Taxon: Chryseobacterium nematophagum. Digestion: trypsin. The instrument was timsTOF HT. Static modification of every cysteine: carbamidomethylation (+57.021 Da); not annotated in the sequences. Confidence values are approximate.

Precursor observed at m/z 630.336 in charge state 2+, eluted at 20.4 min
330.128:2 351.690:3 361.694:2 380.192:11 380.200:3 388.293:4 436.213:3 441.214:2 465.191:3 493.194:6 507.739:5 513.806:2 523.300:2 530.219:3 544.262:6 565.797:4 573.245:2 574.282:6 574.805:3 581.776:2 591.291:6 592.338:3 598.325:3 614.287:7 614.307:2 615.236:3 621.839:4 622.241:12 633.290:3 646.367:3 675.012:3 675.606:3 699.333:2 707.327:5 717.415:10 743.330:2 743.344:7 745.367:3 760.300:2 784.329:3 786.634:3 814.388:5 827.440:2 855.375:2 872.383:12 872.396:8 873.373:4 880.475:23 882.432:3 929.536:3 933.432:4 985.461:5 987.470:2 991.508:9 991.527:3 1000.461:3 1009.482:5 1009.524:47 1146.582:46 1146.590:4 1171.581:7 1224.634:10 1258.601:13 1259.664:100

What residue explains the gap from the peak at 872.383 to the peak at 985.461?
A gap of 113.078 fits leucine or isoleucine (L/I), residue mass 113.084.

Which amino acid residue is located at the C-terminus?
K, lysine.

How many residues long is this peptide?
The peptide has 10 residues.

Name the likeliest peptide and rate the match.
LHEYAEEIKK
Posterior probability: 0.99
Also possible: n/a

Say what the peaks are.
{"precursor": 1259.664, "y8": 1009.524, "y9": 1146.582, "y7": 880.475, "b7": 872.383, "b3": 380.192, "y6": 717.415, "y8-18": 991.508, "b5": 614.287, "int EYAE": 493.194, "b8": 985.461, "y3": 388.293, "y5": 646.367, "b6": 743.330, "int AEE": 330.128}

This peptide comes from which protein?
Uridylate kinase (pyrH, A0A3M7TFI6), residues 28 to 37.

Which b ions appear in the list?
b3, b5, b6, b7 and b8.

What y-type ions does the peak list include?
y3, y5, y6, y7, y8 and y9.